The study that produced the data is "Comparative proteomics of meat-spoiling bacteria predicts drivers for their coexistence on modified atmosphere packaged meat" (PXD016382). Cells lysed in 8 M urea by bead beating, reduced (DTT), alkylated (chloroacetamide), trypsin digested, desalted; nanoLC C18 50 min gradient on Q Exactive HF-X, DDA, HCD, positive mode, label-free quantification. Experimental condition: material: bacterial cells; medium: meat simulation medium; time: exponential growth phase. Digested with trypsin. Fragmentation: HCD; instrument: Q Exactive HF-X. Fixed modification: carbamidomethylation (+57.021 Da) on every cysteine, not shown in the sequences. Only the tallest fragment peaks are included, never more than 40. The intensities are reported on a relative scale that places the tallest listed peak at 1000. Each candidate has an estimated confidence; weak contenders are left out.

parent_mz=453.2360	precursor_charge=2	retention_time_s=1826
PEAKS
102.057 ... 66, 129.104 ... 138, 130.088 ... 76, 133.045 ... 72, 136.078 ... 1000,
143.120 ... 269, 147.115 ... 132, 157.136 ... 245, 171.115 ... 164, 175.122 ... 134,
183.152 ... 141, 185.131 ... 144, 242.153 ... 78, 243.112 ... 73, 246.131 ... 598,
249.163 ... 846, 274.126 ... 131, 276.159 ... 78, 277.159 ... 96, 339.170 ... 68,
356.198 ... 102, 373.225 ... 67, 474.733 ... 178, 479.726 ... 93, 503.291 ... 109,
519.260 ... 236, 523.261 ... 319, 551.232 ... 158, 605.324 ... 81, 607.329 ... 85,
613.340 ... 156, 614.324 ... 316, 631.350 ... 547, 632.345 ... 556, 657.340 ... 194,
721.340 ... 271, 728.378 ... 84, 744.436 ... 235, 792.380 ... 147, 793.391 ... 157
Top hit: LAGIDM[+15.9949]NR 90%
Modified residues: oxidation on M6 | Theoretical neutral mass: 904.4437 Da | Precursor error: +15.2 ppm | Share of listed intensity explained: 17% | Cleavages seen: 5 of 7 | Protein's organism: Brochothrix thermosphacta | Neutral mass: 904.457 Da
Identified fragments: a2 157.136; y1 175.122; b2 185.131; b3 242.153; y4 551.232; y6-CH4SO 657.340; y6 721.340; y7-CH4SO 728.378; y7 792.380